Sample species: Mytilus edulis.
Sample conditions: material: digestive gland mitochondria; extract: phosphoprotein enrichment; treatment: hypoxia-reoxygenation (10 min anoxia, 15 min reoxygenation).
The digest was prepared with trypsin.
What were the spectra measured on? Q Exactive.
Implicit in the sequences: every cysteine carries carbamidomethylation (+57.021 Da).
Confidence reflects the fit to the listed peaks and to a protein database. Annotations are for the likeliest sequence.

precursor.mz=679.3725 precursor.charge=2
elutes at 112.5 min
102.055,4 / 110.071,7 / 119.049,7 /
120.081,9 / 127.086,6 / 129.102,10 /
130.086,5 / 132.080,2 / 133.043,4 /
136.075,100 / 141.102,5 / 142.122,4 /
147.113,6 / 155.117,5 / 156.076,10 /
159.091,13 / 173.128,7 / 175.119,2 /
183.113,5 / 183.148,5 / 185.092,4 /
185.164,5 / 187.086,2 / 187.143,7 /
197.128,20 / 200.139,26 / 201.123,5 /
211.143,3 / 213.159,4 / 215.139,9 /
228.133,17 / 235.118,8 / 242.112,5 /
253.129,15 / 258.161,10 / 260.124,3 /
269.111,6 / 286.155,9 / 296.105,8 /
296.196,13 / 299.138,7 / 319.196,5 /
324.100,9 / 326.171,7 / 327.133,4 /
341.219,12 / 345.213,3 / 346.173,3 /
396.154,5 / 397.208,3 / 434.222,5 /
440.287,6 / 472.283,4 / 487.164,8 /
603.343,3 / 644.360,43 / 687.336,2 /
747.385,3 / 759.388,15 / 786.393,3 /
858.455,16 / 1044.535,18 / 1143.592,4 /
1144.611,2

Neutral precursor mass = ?
1356.730 Da, obtained as 2 × (m/z − 1.00728).

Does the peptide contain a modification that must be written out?
No, none to report.

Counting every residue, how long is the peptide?
The peptide is 12 residues long.

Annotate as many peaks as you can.
y1 +K = 147.113, y3 +AT = 319.196, y4 +D = 434.222, y6 +PL = 644.360, y7 +D = 759.388, y8 +V = 858.455, y9 +W = 1044.535, y10 +V = 1143.592, b2 +IT = 215.139, y1-H2O = 129.102, y1-NH3 = 130.086, b2-H2O = 197.128, b3-H2O = 296.196, a2 = 187.143, internal-DPL = 326.171, internal-PLDA = 397.208, immonium W = 159.091

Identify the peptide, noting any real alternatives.
1) ITVWVDPLDATK: very high

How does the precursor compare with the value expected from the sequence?
From the calculated m/z, 679.3717, an error of +1.1 ppm follows.

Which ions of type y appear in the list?
y1, y3, y4, y6, y7, y8, y9 and y10.

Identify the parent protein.
inositol-phosphate phosphatase (MEDL_39721, A0A8S3T057), residues 150 to 161.

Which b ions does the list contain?
b2.